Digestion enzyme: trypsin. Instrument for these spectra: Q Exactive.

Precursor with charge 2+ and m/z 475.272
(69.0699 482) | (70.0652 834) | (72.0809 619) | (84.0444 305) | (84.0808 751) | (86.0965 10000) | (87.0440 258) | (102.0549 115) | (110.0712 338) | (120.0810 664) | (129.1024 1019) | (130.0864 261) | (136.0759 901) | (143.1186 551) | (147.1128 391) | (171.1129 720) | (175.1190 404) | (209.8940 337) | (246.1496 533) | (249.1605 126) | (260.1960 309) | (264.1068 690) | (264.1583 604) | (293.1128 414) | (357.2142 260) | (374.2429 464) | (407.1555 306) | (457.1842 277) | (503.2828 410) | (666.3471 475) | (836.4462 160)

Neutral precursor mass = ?
It is 948.529 Da, since (m/z − 1.00728) × 2 gives that value.

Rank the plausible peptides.
IGLYENLK
Confidence: 99%
Alternatives: none

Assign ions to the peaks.
147.1128 → y1+ +K
260.1960 → y2+ +L
374.2429 → y3+ +N
503.2828 → y4+ +E
666.3471 → y5+ +Y
836.4462 → y7+ +GL
171.1129 → b2+ +IG
129.1024 → y1-H2O+
130.0864 → y1-NH3+
357.2142 → y3-NH3+
143.1186 → a2+
293.1128 → YE internal
407.1555 → YEN internal
84.0444 → E-H2O immonium
84.0808 → K-NH3 immonium
86.0965 → L/I immonium
102.0549 → E immonium
136.0759 → Y immonium

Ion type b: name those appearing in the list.
b2.

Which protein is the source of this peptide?
Acetyl-CoA carboxylase ACC1 (TGVEG_221320, B9QH60), residues 2016 to 2023; the same sequence is also encoded elsewhere (other genes: 1).

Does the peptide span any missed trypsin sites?
None were missed.